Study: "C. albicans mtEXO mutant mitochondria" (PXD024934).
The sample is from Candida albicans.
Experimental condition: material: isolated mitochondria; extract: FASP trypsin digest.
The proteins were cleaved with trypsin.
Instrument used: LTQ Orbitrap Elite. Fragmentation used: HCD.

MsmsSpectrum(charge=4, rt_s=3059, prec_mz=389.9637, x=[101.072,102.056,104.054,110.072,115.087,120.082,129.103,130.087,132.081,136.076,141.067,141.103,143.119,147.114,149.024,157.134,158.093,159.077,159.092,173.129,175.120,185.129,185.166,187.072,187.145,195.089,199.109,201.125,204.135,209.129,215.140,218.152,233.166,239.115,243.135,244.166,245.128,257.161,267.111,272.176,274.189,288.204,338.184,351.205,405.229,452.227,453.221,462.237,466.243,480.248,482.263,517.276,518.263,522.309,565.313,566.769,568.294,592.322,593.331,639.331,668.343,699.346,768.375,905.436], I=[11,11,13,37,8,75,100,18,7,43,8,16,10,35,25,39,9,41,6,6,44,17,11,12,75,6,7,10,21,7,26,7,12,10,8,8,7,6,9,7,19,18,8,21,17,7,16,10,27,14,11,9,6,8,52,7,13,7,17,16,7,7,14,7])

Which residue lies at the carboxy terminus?
The residue is arginine (R).

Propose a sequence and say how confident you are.
LALKPEHEAYMVR (99%)

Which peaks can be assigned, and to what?
Imm-E = 102.056, Imm-M = 104.054, Imm-H = 110.072, Imm-Y = 136.076, a(2) = 157.134, y(1)-NH3 = 158.093, y(1) = 175.120, b(2) = 185.129, y(2)-NH3 = 257.161, y(2) = 274.189, y(3) = 405.229, y(7)++ = 453.221, y(4) = 568.294, y(5) = 639.331, y(6) = 768.375, y(7) = 905.436

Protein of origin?
Vid27p (VID27, A0A1D8PP94), residues 638 to 650.

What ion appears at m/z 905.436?
Peak at m/z 905.436, assigned y(7): the last 7 residues (HEAYMVR), charge 1+.

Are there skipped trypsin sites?
There are none.